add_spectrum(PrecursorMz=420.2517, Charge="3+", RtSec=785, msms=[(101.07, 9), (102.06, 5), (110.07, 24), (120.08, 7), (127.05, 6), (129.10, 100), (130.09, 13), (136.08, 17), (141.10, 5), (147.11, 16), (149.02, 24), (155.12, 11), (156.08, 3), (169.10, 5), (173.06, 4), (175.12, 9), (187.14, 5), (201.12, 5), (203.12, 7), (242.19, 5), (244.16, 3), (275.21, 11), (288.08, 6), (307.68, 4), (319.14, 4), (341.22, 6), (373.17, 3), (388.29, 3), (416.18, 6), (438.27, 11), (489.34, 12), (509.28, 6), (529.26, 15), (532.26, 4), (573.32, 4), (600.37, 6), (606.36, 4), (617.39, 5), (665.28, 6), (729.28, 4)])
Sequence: LKGDDLQTIKK
Estimated confidence: very high, 99%
PTMs: none; Formula: C55H99N15O18; Mass error: +3.2 ppm; Explained intensity: 55%; Cleavages seen: 8 of 10; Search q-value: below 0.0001; Stretches of unproven order: G3-D5
Marked peaks:
m/z 147.11: y_1
m/z 275.21: y_2
m/z 388.29: y_3
m/z 489.34: y_4
m/z 617.39: y_5
m/z 509.28: y_9^2
m/z 573.32: y_10^2
m/z 242.19: b_2
m/z 529.26: b_5
m/z 129.10: y_1-H2O
m/z 130.09: y_1-NH3
m/z 600.37: y_5-NH3
m/z 141.10: b_3-H2O^2
m/z 288.08: int. GDD
m/z 416.18: int. KGDD
m/z 101.07: imm Q

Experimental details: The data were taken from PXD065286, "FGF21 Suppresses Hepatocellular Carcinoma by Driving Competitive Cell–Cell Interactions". Organism of origin: Canis lupus familiaris. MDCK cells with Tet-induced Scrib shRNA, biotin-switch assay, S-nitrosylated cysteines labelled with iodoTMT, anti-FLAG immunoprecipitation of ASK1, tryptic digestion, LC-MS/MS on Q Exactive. Experimental condition: strain: MDCK; material: cells; genotype: FLAG-tagged ASK1 stable expression with tetracycline-inducible Scrib shRNA; extract: biotin switch, anti-FLAG immunoprecipitation of ASK1, trypsin digest. The proteins had been digested by trypsin. The instrument in this experiment was Q Exactive.